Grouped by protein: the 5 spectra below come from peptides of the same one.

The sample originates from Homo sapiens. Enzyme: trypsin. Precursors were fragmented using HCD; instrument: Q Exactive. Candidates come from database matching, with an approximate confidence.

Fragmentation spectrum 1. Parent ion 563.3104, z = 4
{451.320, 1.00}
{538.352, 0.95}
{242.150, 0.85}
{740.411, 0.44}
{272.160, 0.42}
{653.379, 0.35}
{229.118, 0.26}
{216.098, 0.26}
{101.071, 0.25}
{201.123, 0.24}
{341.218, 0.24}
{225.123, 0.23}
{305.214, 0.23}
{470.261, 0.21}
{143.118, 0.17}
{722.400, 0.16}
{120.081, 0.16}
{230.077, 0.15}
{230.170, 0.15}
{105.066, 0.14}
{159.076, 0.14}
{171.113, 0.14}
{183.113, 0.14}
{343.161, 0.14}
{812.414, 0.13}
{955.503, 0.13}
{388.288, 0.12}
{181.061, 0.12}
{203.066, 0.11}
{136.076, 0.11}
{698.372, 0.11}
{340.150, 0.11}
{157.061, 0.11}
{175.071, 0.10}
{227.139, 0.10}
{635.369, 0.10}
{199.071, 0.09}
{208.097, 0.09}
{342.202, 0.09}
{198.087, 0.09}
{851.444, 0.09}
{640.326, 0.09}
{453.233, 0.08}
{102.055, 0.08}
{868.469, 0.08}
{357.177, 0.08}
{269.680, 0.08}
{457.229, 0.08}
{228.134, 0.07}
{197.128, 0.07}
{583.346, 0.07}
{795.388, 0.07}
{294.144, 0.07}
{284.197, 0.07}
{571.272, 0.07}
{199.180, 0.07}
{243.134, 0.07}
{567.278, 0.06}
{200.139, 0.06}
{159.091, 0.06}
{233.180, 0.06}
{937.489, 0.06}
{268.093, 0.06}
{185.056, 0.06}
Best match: LQVELDNVTGLLSQSDSK[TMTpro]
Confidence in the match: 99%
Competing matches: none found
Ions assigned:
451.320: y1 +K[TMTpro]
538.352: y2 +S
269.680: y2 2+
653.379: y3 +D
740.411: y4 +S
868.469: y5 +Q
955.503: y6 +S
242.150: b2 +LQ
341.218: b3 +V
470.261: b4 +E
583.346: b5 +L
698.372: b6 +D
812.414: b7 +N
635.369: y3-H2O
722.400: y4-H2O
851.444: y5-NH3
937.489: y6-H2O
225.123: b2-NH3
453.233: b4-NH3
795.388: b7-NH3
143.118: internal GL-CO
159.076: internal TG
171.113: internal GL
175.071: internal SD-CO
183.113: internal VT-H2O
185.056: internal SD-H2O
198.087: internal SQ-H2O
200.139: internal QV-CO
201.123: internal VT
203.066: internal SD
216.098: internal SQ
228.134: internal QV
229.118: internal VE
230.077: internal DN
243.134: internal EL
272.160: internal TGL
284.197: internal GLL
342.202: internal VEL
343.161: internal LDN
357.177: internal QVE
457.229: internal VELD
101.071: imm(Q)
102.055: imm(E)
305.214: intact tag

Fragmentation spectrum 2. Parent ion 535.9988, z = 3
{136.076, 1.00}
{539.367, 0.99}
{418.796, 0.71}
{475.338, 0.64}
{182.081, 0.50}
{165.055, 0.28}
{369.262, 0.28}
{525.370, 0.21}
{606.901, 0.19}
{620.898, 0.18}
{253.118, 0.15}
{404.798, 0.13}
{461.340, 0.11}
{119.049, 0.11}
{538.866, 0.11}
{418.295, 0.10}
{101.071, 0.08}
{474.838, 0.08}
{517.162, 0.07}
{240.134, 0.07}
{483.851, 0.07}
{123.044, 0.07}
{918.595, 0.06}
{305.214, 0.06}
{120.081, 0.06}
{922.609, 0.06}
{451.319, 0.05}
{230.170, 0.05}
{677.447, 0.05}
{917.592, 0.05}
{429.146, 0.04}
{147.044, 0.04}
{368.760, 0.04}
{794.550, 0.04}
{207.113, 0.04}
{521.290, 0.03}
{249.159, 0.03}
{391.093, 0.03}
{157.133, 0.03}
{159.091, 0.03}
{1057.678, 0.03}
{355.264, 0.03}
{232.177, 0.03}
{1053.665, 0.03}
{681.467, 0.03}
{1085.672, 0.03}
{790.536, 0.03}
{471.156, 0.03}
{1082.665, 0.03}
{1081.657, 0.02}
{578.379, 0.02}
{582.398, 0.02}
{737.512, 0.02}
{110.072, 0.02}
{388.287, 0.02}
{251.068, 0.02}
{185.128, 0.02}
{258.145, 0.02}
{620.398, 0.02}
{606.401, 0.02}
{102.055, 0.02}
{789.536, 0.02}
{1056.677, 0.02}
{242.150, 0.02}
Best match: [TMTpro]-K[TMTpro]VIQYLAY
Confidence in the match: 99%
Competing matches: none found
Ions assigned:
182.081: y1 +Y
253.118: y2 +A
737.512: b1 +[TMTpro]-K[TMTpro]
369.262: b1 2+
418.796: b2 2+ +V
475.338: b3 2+ +I
539.367: b4 2+ +Q
620.898: b5 2+ +Y
677.447: b6 2+ +L
157.133: internal LA-CO
185.128: internal LA
242.150: internal IQ
101.071: imm(Q)
136.076: imm(Y)
305.214: intact tag

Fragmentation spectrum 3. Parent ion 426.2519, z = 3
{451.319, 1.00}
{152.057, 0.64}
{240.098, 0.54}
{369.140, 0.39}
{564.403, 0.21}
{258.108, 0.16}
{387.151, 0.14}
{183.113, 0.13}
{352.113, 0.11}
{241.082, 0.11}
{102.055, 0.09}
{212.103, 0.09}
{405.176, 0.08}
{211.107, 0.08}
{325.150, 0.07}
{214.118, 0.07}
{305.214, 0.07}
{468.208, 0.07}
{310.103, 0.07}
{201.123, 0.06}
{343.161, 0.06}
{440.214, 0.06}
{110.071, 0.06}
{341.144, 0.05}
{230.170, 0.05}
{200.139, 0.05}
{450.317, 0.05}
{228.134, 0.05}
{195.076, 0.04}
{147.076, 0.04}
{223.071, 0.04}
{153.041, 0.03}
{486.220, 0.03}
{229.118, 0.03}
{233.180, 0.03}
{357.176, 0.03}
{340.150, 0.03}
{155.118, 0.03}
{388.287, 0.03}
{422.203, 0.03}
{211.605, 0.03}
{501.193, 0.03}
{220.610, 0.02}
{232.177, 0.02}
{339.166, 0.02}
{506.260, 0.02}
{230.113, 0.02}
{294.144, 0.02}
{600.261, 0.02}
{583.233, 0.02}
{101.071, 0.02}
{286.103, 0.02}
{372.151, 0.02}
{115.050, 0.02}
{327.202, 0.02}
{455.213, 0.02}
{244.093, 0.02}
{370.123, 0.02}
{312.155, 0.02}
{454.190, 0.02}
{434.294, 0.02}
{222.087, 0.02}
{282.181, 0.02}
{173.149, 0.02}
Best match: EQEVNILK[TMTpro]
Confidence in the match: 99%
Competing matches: none found
Ions assigned:
451.319: y1 +K[TMTpro]
564.403: y2 +L
258.108: b2 +EQ
387.151: b3 +E
486.220: b4 +V
600.261: b5 +N
434.294: y1-NH3
240.098: b2-H2O
241.082: b2-NH3
369.140: b3-H2O
370.123: b3-NH3
468.208: b4-H2O
583.233: b5-NH3
102.055: a1
230.113: a2
200.139: internal NI-CO
201.123: internal EV-CO
211.107: internal EV-H2O
214.118: internal VN
228.134: internal NI
229.118: internal EV
325.150: internal EVN-H2O
327.202: internal VNI
339.166: internal QEV-H2O
343.161: internal EVN
357.176: internal QEV
101.071: imm(Q)
305.214: intact tag

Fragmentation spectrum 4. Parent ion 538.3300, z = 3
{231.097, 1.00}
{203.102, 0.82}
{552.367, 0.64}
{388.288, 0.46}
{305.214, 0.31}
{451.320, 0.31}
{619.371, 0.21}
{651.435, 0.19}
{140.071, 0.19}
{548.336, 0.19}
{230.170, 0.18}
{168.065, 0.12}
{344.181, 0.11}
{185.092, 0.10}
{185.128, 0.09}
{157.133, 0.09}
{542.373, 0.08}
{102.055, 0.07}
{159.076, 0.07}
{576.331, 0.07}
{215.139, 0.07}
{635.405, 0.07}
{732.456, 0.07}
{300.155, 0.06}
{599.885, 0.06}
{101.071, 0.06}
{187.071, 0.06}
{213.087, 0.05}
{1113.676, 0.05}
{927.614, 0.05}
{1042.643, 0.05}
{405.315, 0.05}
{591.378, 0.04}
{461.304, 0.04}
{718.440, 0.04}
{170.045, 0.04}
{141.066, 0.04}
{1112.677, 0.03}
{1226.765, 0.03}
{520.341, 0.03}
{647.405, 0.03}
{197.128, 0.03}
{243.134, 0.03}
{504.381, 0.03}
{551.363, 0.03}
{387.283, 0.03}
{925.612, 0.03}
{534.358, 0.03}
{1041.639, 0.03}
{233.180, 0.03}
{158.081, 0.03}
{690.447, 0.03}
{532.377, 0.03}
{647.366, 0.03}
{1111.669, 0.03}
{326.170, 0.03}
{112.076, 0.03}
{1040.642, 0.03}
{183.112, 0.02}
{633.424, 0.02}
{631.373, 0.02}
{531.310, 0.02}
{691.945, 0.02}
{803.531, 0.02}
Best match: TELADK[TMTpro]VTK[TMTpro]
Confidence in the match: 99%
Competing matches: none found
Ions assigned:
451.320: y1 +K[TMTpro]
552.367: y2 +T
651.435: y3 +V
542.373: y4 2+ +K[TMTpro]
599.885: y5 2+ +D
635.405: y6 2+ +A
691.945: y7 2+ +L
231.097: b2 +TE
344.181: b3 +L
531.310: b7 2+
534.358: y2-H2O
633.424: y3-H2O
591.378: y5-NH3 2+
213.087: b2-H2O
326.170: b3-H2O
203.102: a2
157.133: internal LA-CO
159.076: internal AD-CO
185.128: internal LA
187.071: internal AD
215.139: internal EL-CO
243.134: internal EL
300.155: internal LAD
504.381: internal K[TMTpro]V-CO
520.341: internal DK[TMTpro]-CO
532.377: internal K[TMTpro]V
548.336: internal DK[TMTpro]
619.371: internal ADK[TMTpro]
647.405: internal DK[TMTpro]V
718.440: internal ADK[TMTpro]V
732.456: internal LADK[TMTpro]
102.055: imm(E)
305.214: intact tag

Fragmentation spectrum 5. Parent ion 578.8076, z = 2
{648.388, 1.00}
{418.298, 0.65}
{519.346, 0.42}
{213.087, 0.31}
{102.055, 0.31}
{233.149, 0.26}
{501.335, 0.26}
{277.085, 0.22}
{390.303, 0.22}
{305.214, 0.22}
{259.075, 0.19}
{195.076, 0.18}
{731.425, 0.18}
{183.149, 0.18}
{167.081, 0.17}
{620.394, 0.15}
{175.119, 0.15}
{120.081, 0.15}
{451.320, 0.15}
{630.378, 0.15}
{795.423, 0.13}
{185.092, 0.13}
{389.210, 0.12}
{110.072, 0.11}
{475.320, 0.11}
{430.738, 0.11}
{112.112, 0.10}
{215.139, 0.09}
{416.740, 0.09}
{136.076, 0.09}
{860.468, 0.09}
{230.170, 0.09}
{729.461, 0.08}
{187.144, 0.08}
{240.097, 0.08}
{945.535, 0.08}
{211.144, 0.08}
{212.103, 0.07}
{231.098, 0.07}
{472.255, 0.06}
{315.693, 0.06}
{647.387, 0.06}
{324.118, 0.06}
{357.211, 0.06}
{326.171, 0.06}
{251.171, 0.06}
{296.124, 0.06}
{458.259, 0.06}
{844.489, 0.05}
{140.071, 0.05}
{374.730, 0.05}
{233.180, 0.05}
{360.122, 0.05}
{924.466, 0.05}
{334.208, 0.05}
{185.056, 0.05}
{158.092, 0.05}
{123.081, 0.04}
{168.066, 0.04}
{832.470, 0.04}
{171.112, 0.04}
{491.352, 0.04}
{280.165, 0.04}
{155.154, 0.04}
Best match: [TMTpro]-LTEM[Oxidation]ETL
Confidence in the match: 98%
Competing matches: none found
Ions assigned:
233.149: y2 +TL
418.298: b1 +[TMTpro]-L
519.346: b2 +T
648.388: b3 +E
795.423: b4 +M[Oxidation]
924.466: b5 +E
215.139: y2-H2O
501.335: b2-H2O
630.378: b3-H2O
731.425: b4-CH4SO
860.468: b5-CH4SO
390.303: a1
491.352: a2
620.394: a3
102.055: imm(E)
305.214: intact tag

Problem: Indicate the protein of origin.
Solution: Myosin-9 (MYH9, P35579).